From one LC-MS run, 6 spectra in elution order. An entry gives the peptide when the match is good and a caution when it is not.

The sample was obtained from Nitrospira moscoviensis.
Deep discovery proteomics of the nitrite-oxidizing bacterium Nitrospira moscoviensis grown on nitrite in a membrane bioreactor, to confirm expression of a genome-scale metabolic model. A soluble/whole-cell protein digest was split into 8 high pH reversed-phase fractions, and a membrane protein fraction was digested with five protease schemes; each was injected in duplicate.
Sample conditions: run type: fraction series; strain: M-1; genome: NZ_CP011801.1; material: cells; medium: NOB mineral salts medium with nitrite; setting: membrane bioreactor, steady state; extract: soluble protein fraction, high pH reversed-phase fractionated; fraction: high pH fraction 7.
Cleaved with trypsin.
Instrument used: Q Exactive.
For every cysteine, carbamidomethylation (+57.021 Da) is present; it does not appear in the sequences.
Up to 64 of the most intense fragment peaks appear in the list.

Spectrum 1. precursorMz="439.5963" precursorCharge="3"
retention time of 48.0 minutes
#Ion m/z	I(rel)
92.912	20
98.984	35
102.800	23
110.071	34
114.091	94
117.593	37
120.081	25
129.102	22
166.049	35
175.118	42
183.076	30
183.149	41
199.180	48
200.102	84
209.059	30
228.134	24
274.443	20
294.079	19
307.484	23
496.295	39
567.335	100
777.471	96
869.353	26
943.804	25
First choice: AQIINPLAAHIR
Assignment confidence: very likely, 90%
Interpreted peaks: y5 = 567.335 | y7 = 777.471 | b2 = 200.102 | y1 = 175.118 | y4 = 496.295 | imm. H = 110.071 | b2-NH3 = 183.076 | internal IN = 228.134

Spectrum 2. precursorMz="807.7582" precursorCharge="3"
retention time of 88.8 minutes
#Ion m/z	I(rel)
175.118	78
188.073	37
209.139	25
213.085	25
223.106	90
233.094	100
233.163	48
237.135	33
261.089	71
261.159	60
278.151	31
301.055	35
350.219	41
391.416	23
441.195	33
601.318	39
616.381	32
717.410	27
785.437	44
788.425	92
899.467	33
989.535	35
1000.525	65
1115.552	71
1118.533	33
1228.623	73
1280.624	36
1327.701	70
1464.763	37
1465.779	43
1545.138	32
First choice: MEGSQVLVLHVIDTNALAAFHR
Assignment confidence: very likely, 90%
Interpreted peaks: a2 = 233.094 | y1 = 175.118 | b2 = 261.089 | y10 = 1115.552 | y12 = 1327.701 | y9 = 1000.525 | y7 = 785.437 | internal VLH = 350.219 | y5 = 601.318 | y13 = 1464.763 | internal HV = 237.135 | internal HV-CO = 209.139

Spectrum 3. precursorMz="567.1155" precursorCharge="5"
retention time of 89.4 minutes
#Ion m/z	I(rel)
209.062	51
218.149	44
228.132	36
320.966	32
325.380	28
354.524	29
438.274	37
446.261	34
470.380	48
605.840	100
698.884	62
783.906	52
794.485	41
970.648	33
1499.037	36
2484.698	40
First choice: EKRPAVIVVQEWWGLTDHIKDIAK
Assignment confidence: toss-up, 60%
Interpreted peaks: y11++ = 605.840 | y12++ = 698.884 | y2 = 218.149 | b7 = 794.485 | b8-H2O++ = 438.274 | internal VQ = 228.132 | y4 = 446.261

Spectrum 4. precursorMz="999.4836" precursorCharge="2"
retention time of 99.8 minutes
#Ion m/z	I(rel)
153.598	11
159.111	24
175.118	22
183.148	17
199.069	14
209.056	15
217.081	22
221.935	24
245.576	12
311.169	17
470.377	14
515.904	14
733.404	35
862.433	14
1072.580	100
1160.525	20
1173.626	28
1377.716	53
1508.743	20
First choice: SVDTSMGFTPLEGLVMGTR
Assignment confidence: very likely, 90%
Interpreted peaks: y10 = 1072.580 | y13 = 1377.716 | y7 = 733.404 | y11 = 1173.626 | a2 = 159.111 | y1 = 175.118 | internal DT = 217.081 | y14 = 1508.743 | internal DT-H2O = 199.069 | y8 = 862.433

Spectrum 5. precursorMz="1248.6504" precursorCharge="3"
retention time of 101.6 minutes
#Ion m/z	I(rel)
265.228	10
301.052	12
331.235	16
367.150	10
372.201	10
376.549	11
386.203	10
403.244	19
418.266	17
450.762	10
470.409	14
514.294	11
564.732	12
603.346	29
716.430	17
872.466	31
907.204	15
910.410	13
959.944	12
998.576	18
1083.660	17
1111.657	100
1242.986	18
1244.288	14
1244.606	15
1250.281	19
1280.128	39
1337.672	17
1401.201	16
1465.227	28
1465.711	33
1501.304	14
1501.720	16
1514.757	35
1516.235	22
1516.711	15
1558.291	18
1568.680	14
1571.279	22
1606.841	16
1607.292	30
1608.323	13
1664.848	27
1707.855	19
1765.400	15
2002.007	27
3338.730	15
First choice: VFRPQSIAVLPPMASQYDSAREDIQEVIANSLAK
Assignment confidence: very likely, 90%
Interpreted peaks: b10 = 1111.657 | b23++ = 1280.128 | b27++ = 1514.757 | y16++ = 872.466 | y6 = 603.346 | b26++ = 1465.227 | b3 = 403.244 | b9 = 998.576 | prec-NH3+++ = 1242.986 | y4 = 418.266 | y7 = 716.430 | a10 = 1083.660 | b29++ = 1606.841 | y3 = 331.235 | y5-H2O = 514.294 | internal IANS = 386.203

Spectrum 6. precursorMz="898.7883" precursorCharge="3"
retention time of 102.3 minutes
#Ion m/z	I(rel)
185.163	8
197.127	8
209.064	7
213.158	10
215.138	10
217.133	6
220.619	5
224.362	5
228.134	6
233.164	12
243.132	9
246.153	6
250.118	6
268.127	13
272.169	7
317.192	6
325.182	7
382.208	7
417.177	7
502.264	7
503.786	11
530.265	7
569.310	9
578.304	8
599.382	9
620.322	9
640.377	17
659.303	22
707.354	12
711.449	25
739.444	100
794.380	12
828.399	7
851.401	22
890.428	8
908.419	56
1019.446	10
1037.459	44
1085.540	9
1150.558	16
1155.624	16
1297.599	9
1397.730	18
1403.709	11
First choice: RLADALVPSTMLEFLEGGSSTMAAAR
Assignment confidence: near certain, 99%
Interpreted peaks: b7 = 739.444 | y10 = 908.419 | y11 = 1037.459 | a7 = 711.449 | internal PSTMLE = 659.303 | y9 = 851.401 | b13 = 1397.730 | b6 = 640.377 | y12 = 1150.558 | b11 = 1155.624 | y7 = 707.354 | y8 = 794.380 | b10-H2O++ = 503.786 | y11-H2O = 1019.446 | internal LV = 213.158 | internal LE-CO = 215.138 | b11-H2O++ = 569.310 | y13 = 1297.599 | internal LE = 243.132 | y6 = 620.322 | internal LV-CO = 185.163 | y10-H2O = 890.428 | b11++ = 578.304 | internal VP = 197.127 | internal PSTM = 417.177 | internal PSTML = 530.265 | y3 = 317.192 | y2 = 246.153